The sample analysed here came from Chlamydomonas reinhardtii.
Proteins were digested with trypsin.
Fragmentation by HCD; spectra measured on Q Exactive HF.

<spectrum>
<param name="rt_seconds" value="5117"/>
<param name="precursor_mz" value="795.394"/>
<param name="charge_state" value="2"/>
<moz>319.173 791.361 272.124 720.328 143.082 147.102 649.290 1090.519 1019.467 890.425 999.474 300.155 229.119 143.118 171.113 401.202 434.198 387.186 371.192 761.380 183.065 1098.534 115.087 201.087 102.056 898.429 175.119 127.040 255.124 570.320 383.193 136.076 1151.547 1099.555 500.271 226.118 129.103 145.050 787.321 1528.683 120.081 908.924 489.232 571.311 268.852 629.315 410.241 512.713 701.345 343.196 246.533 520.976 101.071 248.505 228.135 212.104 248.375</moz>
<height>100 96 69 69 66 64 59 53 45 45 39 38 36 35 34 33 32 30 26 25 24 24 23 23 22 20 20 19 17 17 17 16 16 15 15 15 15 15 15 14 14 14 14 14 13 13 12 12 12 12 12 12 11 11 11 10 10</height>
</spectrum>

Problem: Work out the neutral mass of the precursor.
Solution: Result 1588.773 Da; calc: (m/z − 1.00728) × 2.

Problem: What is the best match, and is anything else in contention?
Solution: AVTDLAEVAAGASDGSR (0.99)

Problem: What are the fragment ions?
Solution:
  102.06 E immonium
  115.09 AA-CO internal
  143.08 AA internal
  143.12 a(2)
  171.11 b(2)
  175.12 y(1)
  201.09 AE internal
  229.12 DL internal
  300.16 DLA internal
  319.17 y(3)
  371.19 AEVA internal
  387.19 b(4)
  401.20 TDLA internal
  434.20 y(4)
  500.27 b(5)
  571.31 b(6)
  649.29 y(7)
  701.35 y(15)-H2O++
  720.33 y(8)
  791.36 y(9)
  890.43 y(10)
  1019.47 y(11)
  1090.52 y(12)

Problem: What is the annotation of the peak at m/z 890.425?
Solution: The ion observed at m/z 890.425 is y(10). It represents the last 10 residues (VAAGASDGSR), charge 1+.